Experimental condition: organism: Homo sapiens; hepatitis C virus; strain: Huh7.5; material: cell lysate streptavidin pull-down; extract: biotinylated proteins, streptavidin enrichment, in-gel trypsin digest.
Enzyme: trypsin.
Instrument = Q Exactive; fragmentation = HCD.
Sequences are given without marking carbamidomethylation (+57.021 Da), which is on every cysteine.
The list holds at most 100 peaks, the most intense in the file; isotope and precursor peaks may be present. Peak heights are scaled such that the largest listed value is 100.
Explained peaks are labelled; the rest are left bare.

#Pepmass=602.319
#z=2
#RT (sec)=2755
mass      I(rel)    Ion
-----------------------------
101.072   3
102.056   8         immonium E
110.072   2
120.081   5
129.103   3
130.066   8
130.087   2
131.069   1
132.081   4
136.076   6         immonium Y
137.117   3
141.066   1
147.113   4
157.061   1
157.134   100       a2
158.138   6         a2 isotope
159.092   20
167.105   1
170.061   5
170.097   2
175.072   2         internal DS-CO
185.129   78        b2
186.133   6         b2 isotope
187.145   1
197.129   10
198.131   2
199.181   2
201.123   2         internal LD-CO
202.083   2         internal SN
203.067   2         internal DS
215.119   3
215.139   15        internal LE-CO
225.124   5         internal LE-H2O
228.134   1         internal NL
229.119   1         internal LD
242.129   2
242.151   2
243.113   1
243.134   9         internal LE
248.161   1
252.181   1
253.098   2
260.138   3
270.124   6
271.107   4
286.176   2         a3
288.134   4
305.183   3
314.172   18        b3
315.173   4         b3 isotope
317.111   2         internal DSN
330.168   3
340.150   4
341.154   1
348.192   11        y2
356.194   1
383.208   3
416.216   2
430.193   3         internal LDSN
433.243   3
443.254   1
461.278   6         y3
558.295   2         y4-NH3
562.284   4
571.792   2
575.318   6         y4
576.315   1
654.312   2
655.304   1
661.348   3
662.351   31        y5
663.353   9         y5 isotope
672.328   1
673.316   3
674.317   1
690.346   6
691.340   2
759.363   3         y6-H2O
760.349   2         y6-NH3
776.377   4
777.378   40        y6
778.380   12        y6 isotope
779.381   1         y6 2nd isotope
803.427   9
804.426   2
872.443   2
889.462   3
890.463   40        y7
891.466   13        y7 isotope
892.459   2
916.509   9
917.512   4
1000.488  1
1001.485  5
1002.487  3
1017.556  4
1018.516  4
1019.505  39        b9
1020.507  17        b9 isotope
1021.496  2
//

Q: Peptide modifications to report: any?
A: Yes. Reportable: a heavy SILAC label on R10.

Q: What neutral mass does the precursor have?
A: By the relation M = (m/z − 1.00728) × 2, M is 1202.623 Da.

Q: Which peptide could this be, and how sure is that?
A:
- ALELDSNLYR(+10), 0.99